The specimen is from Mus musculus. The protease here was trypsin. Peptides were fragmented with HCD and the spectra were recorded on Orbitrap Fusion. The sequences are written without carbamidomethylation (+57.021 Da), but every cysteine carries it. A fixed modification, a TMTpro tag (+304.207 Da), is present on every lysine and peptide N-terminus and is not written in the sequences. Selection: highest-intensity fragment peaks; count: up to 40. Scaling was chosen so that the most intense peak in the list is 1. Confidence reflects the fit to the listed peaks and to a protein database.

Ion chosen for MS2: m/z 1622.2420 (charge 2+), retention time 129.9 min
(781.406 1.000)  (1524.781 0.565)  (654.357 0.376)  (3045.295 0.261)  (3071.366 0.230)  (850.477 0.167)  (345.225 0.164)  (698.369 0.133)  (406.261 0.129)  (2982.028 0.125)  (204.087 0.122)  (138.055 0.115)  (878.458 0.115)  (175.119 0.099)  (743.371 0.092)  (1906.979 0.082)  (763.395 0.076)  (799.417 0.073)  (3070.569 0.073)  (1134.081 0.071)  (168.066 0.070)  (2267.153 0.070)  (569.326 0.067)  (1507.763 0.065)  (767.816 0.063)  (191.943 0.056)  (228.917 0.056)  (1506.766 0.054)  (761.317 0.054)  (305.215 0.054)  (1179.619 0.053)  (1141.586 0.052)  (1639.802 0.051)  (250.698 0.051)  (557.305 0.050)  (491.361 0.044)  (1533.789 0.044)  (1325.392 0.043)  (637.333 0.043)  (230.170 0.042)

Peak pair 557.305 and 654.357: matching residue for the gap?
The spacing of 97.052 matches proline (P), whose residue mass is 97.053.

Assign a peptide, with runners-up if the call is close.
1. TYET[Phospho]PPPS[Phospho]PGLDPTFSNQPVPPDAVR: 90%

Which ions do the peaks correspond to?
| m/z | ion |
|---|---|
| 175.12 | y1 |
| 305.22 | cleaved tag |
| 345.23 | y3 |
| 406.26 | b1 |
| 557.31 | y5 |
| 569.33 | b2 |
| 637.33 | y6-NH3 |
| 654.36 | y6 |
| 698.37 | b3 |
| 781.41 | b4-H3PO4 |
| 850.48 | y8 |
| 878.46 | b5-H3PO4 |
| 1134.08 | y22-H3PO4^2+ |
| 1179.62 | y11 |
| 1506.77 | y14-H2O |
| 1507.76 | y14-NH3 |
| 1524.78 | y14 |
| 1639.80 | y15 |
| 1906.98 | y18 |
| 2267.15 | y22-H3PO4 |

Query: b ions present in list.
b1, b2 and b3.

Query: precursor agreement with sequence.
Since the calculated m/z is 1622.2522, the error works out to -6.3 ppm.